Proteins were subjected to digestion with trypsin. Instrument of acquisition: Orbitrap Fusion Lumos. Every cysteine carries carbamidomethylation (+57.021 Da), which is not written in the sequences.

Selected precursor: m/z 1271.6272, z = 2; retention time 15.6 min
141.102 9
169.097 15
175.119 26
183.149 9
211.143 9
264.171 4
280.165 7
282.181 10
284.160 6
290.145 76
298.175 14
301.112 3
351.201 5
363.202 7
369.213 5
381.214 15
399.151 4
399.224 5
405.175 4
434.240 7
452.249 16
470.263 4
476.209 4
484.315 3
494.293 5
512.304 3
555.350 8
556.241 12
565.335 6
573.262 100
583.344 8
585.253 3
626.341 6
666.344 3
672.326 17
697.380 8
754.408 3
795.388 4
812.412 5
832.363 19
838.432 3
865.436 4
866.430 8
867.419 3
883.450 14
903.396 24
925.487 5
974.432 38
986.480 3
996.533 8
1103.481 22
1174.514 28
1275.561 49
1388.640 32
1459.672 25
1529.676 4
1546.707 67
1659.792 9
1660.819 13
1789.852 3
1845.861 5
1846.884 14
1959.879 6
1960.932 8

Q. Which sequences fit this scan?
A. {"APLSTLNGEISALTAEAACVPADDR": 0.99}

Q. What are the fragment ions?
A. 175.119 -> y1 | 290.145 -> y2 | 405.175 -> y3 | 476.209 -> y4 | 573.262 -> y5 | 672.326 -> y6 | 832.363 -> y7 | 903.396 -> y8 | 974.432 -> y9 | 1103.481 -> y10 | 1174.514 -> y11 | 1275.561 -> y12 | 1388.640 -> y13 | 1459.672 -> y14 | 1546.707 -> y15 | 1659.792 -> y16 | 1845.861 -> y18 | 169.097 -> b2 | 282.181 -> b3 | 369.213 -> b4 | 470.263 -> b5 | 583.344 -> b6 | 697.380 -> b7 | 754.408 -> b8 | 883.450 -> b9 | 996.533 -> b10 | 556.241 -> y5-NH3 | 1529.676 -> y15-NH3 | 264.171 -> b3-H2O | 351.201 -> b4-H2O | 452.249 -> b5-H2O | 565.335 -> b6-H2O | 865.436 -> b9-H2O | 866.430 -> b9-NH3 | 141.102 -> a2 | 555.350 -> a6 | 183.149 -> internal-PL-CO | 211.143 -> internal-PL | 280.165 -> internal-PLS-H2O | 298.175 -> internal-PLS | 301.112 -> internal-NGE | 399.151 -> internal-PADD | 399.224 -> internal-PLST | 512.304 -> internal-PLSTL